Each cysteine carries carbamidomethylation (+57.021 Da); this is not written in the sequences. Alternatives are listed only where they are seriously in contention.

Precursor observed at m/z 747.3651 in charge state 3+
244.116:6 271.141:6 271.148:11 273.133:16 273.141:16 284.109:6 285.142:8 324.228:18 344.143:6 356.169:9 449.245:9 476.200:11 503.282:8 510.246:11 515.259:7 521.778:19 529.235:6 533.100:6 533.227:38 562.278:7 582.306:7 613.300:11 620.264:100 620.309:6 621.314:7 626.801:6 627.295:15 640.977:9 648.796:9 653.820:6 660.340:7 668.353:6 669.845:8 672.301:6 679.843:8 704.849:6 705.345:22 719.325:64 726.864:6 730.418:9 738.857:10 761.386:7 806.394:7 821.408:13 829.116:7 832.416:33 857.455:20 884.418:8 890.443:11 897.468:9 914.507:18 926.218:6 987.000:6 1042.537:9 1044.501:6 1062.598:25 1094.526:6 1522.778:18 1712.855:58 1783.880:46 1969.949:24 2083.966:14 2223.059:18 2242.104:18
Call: GVNWAAFHPSMPLIVSGADDR, probability 99%
Chemical formula: C100H150N28O29S
Theoretical neutral mass: 2239.0844 Da
Explained intensity: 52%
Bond coverage: 10 of 20
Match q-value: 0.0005
Fragment ions: 620.264 y(6) | 719.325 y(7) | 1712.855 y(16) | 1783.880 y(17) | 533.227 y(5) | 832.416 y(8) | 1969.949 y(18) | 521.778 y(10) 2+ | 324.228 internal-PLI | 2083.966 y(19) | 821.408 y(15) 2+ | 510.246 b(5)-H2O | 738.857 y(14)-H2O 2+ | 1042.537 y(10) | 356.169 internal-AFH | 761.386 b(14) 2+ | 271.141 b(3) | 704.849 b(13) 2+

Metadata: Washes in PBS with protease inhibitors; SDS lysis, TCEP reduction, chloroacetamide alkylation, S-Trap trypsin digestion; nano-LC on Aurora C18 column, 70-min gradient; timsTOF Pro positive-mode DDA-PASEF. Recorded for this sample: extract: PBS wash with protease inhibitors. The digestion used trypsin. Mass spectrometer used: timsTOF Pro.